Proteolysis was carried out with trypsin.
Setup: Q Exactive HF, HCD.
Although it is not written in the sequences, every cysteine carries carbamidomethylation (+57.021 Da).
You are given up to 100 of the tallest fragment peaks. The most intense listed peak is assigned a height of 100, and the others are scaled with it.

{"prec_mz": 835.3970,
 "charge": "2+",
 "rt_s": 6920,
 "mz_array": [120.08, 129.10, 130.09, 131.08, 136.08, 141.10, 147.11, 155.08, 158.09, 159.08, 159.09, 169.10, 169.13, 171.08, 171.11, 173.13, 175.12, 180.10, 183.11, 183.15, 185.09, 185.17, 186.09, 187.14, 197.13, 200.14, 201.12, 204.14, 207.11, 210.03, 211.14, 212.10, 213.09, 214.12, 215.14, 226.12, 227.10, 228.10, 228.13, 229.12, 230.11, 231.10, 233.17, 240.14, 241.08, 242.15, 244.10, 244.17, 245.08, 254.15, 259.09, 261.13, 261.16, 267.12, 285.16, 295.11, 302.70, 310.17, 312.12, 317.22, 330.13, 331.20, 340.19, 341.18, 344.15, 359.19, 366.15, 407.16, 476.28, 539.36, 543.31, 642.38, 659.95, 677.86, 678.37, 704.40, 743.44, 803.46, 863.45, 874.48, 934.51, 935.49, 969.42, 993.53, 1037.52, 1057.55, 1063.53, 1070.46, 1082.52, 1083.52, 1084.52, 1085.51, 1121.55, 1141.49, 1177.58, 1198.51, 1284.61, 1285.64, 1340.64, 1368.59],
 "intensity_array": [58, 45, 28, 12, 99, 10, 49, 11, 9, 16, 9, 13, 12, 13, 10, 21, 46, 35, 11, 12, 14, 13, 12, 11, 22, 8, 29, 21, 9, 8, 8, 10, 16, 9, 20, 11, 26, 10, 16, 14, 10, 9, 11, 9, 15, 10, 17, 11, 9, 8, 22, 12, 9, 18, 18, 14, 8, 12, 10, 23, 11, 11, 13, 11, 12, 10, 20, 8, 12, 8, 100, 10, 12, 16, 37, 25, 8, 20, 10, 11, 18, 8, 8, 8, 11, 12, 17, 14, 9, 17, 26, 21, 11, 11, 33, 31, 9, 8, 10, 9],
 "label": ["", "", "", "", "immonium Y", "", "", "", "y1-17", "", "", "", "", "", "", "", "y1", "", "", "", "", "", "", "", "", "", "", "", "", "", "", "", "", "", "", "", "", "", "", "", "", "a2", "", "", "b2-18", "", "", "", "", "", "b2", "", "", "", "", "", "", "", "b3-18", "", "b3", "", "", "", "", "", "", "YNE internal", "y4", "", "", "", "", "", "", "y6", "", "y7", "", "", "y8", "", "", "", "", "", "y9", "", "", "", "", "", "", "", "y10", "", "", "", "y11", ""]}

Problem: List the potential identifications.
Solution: EEAYNEMVEVTSIR
P(correct): 0.99

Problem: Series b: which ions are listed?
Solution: b2 and b3.